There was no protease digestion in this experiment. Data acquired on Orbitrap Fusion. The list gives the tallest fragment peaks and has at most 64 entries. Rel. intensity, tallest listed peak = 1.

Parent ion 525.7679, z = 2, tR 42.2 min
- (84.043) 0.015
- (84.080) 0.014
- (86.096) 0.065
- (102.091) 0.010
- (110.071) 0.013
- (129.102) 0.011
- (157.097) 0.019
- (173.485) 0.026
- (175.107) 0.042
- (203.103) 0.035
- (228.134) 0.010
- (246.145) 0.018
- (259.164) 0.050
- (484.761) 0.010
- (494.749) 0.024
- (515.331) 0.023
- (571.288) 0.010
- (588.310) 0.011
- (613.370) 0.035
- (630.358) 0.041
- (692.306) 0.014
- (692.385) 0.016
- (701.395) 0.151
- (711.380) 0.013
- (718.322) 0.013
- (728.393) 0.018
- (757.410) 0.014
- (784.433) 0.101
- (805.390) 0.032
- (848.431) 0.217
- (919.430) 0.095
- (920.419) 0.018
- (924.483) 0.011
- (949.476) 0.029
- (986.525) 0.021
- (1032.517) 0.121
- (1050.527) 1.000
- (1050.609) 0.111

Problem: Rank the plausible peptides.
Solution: TTM[+15.9949]ADRINL (prob. 0.99)

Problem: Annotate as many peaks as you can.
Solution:
1050.53 → p
848.43 → y7
701.40 → y6
784.43 → y7-64
919.43 → b8
86.10 → imm. L/I
175.11 → a2
630.36 → y5
203.10 → b2
805.39 → b7
949.48 → y8
515.33 → y4
246.15 → y2
692.31 → b6
228.13 → y2-18

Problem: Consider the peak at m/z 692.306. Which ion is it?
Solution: The m/z 692.306 peak is b6, meaning the first 6 residues (TTMADR), charge 1+.

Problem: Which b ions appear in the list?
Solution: b2, b6, b7 and b8.

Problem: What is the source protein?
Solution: Transcription initiation factor IIB (GTF2B, Q00403), residues 122 to 130.